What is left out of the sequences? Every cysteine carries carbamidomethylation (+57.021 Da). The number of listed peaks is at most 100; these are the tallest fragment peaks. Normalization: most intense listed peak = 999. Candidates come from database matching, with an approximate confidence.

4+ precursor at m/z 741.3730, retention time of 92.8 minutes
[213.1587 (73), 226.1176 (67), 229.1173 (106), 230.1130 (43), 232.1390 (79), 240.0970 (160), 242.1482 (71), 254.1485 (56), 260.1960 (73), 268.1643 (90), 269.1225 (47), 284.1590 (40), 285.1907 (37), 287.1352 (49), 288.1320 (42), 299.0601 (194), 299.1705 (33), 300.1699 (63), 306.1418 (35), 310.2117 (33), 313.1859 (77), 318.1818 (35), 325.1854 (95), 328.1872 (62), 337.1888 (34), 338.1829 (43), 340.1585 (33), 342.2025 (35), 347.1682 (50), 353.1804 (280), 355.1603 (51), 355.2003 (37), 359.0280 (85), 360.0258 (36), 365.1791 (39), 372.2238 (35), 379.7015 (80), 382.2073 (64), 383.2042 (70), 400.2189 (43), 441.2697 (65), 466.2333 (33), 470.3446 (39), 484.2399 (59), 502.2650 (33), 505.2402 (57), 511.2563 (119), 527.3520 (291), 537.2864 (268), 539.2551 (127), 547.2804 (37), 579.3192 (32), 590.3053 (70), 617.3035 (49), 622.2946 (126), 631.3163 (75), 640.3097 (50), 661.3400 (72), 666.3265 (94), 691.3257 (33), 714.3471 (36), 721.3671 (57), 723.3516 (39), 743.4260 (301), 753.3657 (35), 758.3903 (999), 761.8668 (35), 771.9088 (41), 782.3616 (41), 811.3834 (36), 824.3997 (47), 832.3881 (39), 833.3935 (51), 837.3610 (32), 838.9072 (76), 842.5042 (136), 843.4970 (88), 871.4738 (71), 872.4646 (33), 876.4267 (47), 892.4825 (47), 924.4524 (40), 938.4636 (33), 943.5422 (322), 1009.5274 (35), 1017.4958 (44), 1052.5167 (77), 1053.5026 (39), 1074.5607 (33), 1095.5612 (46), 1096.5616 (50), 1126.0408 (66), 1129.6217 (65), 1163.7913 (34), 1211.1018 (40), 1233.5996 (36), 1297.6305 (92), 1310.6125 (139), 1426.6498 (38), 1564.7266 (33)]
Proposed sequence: AQLSAAGLFADQILHESDSHIPAGATWR
Reliability: 99%
Close rivals: n/a
Mods: none
Molecular formula: C131H200N38O41
Error: -3.5 ppm
Cleavages seen: 14 of 27
Source protein: Glutathionylspermidine synthase pre-ATP-grasp-like domain-containing protein (NITMOv2_4077, A0A0K2GHR0)
Species: Nitrospira moscoviensis
Residues whose order the peaks leave open: A1-L3, G7-L8, A10-I13, S17-D18, S19-H20, G24-R28
Marked peaks: 590.3053 -> y5 | 661.3400 -> y6 +A | 758.3903 -> y7 +P | 379.7015 -> y7^2 | 871.4738 -> y8 +I | 1095.5612 -> y10 +SH | 1297.6305 -> y12 +SD | 1426.6498 -> y13 +E | 782.3616 -> y14^2 +H | 838.9072 -> y15^2 +L | 1052.5167 -> y19^2 | 1126.0408 -> y20^2 +F | 1211.1018 -> y22^2 +GL | 313.1859 -> b3 +AQL | 400.2189 -> b4 +S | 640.3097 -> y12-H2O^2 | 382.2073 -> b4-H2O | 285.1907 -> a3 | 372.2238 -> a4 | 226.1176 -> internal PAG | 230.1130 -> internal SAA | 242.1482 -> internal AGL | 287.1352 -> internal SAAG | 318.1818 -> internal GLF | 338.1829 -> internal SHI | 1096.5616 -> y10 13C

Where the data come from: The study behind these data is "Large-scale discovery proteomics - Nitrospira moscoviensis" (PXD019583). Species: Nitrospira moscoviensis. Sample conditions: run type: fraction series; strain: M-1; genome: NZ_CP011801.1; material: cells; medium: NOB mineral salts medium with nitrite; setting: membrane bioreactor, steady state; extract: soluble protein fraction, high pH reversed-phase fractionated; fraction: high pH fraction 6. Enzyme used for proteolysis: trypsin. Tandem mass spectra were obtained on Q Exactive.